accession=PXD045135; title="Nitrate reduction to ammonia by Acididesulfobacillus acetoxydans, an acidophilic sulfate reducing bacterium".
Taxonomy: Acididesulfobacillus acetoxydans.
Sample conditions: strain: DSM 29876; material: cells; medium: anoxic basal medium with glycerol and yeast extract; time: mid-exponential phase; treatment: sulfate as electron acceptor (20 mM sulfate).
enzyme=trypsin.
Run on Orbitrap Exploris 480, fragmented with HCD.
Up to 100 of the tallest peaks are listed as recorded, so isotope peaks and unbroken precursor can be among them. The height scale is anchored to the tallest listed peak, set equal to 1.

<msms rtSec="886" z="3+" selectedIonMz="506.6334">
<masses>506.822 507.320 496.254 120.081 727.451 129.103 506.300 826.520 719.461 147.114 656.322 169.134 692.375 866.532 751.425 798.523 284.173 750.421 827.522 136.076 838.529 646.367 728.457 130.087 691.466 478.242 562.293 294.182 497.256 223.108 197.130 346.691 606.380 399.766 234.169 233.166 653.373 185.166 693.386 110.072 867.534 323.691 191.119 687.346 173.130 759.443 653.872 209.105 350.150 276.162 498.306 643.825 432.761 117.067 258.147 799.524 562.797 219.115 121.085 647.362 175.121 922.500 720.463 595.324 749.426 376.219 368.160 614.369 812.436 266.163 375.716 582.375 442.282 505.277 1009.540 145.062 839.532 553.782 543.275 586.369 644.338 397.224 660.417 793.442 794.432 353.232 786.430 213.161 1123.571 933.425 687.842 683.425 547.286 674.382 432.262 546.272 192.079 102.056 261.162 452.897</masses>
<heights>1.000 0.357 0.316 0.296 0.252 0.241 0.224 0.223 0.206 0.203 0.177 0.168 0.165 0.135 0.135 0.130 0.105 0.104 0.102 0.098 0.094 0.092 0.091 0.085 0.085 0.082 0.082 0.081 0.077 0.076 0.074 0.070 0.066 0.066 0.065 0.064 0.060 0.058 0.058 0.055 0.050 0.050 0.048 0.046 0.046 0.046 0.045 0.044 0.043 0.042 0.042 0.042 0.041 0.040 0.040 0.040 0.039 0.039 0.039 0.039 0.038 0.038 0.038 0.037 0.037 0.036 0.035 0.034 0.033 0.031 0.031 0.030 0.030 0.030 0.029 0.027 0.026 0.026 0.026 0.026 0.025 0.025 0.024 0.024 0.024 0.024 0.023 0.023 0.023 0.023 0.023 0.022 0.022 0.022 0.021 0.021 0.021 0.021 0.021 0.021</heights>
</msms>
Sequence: LVSRITGVPVPDHK
Probability correct: 0.99
PTMs: none | Theoretical neutral mass: 1516.8726 Da | Explained intensity: 34% | Bond coverage: 7 of 13 | Source protein: 2-isopropylmalate synthase (leuA, A0A8S0XXB5) | Location: 271-284 | Organism: Acididesulfobacillus acetoxydans | Order not shown by the fragments: L1-V2, S3-G7, P11-D12
Marked peaks:
* 147.11 = y1
* 284.17 = y2
* 496.25 = y4
* 595.32 = y5
* 692.38 = y6
* 346.69 = y6(2+)
* 653.37 = y12(2+)
* 213.16 = b2
* 727.45 = b7
* 826.52 = b8
* 129.10 = y1-H2O
* 130.09 = y1-NH3
* 266.16 = y2-H2O
* 478.24 = y4-H2O
* 185.17 = a2
* 798.52 = a8
* 759.44 = parent(2+)
* 258.15 = internal TGV
* 294.18 = internal PVP
* 350.15 = internal PDH
* 546.27 = internal PVPDH
* 110.07 = immonium H
* 497.26 = y4 13C
* 653.87 = y12(2+) 13C
* 728.46 = b7 13C
* 799.52 = a8 13C
* 827.52 = b8 13C